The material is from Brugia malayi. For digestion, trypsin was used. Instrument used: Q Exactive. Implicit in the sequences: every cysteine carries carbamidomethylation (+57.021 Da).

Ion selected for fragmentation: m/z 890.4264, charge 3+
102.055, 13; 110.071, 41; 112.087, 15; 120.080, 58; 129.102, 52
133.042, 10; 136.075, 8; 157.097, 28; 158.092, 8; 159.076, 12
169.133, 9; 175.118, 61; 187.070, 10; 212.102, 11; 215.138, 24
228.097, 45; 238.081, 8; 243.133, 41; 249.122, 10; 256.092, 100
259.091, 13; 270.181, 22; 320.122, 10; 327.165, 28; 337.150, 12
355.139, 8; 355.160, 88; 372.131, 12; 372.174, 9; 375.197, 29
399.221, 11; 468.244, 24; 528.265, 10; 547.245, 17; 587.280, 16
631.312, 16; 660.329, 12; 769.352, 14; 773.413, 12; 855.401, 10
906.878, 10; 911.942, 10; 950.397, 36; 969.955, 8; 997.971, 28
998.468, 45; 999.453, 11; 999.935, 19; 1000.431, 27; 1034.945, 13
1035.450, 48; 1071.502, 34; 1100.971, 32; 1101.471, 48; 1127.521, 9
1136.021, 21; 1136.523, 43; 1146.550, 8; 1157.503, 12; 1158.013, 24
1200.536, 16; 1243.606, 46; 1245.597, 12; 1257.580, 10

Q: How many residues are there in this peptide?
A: Peptide length = 24 residues.

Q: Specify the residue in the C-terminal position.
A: Arginine, written R.

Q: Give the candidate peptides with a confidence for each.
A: GVLEEFGDLNTNHPNCVLLGDAER (prob. 99%)

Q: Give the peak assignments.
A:
  175.118 y1
  120.080 imm(F)
  129.102 a2
  1243.606 y11
  998.468 y18^2+ isotope
  1136.523 y20^2+ isotope
  110.071 imm(H)
  1071.502 y19^2+
  375.197 y3
  157.097 b2
  997.971 y18^2+
  270.181 b3
  1136.021 y20^2+
  547.245 y5
  1200.536 y21^2+
  112.087 imm(R-NH3)
  102.055 imm(E)
  660.329 y6
  773.413 y7
  372.131 int(PNC)
  399.221 b4
  133.042 imm(C(cam))
  911.942 y16^2+
  855.401 y15^2+
  320.122 int(FGD)
  528.265 b5
  372.174 int(LEE)
  1146.550 y10
  158.092 y1-NH3

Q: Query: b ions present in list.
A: b2, b3, b4 and b5.

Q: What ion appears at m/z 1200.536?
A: m/z 1200.536, ion y21^2+, the last 21 residues (EEFGDLNTNHPNCVLLGDAER), charge 2+.

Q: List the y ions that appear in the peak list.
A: y1, y3, y5, y6, y7, y10, y11, y15, y16, y18, y19, y20 and y21.

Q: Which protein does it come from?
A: Phospholysine phosphohistidine inorganic pyrophosphate phosphatase (Bm12331, A0A7I4K7B3), residues 102 to 125; the same sequence is also encoded elsewhere (other genes: 1).